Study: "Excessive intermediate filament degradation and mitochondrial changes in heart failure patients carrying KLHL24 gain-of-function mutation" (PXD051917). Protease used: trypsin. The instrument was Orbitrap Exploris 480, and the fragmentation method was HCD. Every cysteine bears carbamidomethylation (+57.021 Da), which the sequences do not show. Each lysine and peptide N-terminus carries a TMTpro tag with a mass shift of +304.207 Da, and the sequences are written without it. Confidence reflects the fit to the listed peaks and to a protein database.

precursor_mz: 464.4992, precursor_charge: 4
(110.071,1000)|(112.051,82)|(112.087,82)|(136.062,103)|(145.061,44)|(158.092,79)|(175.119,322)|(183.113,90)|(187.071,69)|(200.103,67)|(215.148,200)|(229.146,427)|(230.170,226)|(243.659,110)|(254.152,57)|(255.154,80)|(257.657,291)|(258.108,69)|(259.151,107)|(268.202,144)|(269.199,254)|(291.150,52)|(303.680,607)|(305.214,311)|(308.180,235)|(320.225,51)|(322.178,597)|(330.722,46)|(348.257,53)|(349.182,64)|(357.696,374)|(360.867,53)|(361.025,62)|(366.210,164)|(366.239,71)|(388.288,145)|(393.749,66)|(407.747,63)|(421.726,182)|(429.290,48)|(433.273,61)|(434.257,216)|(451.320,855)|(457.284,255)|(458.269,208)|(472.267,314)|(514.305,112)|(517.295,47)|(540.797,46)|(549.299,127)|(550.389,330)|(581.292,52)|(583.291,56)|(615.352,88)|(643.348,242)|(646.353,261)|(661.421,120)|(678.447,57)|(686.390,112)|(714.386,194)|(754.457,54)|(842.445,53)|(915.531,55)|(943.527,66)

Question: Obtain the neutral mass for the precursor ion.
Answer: 1853.968 Da, which is the difference m/z − 1.00728 multiplied by 4.

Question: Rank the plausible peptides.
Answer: RGAPGAEHEPSLSSR (0.99)

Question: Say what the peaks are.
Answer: H immonium = 110.071 | R-NH3 immonium = 112.087 | y1-NH3+ = 158.092 | y1+ = 175.119 | int GAE = 258.108 | intact tag = 305.214 | y3+ = 349.182 | b8+++ = 360.867 | b6++ = 407.747 | b7++ = 472.267 | b8++ = 540.797 | y5+ = 549.299 | y6+ = 646.353 | a7+ = 915.531 | b7+ = 943.527

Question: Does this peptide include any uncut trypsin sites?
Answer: The enzyme failed to cut after R1, giving a count of 1.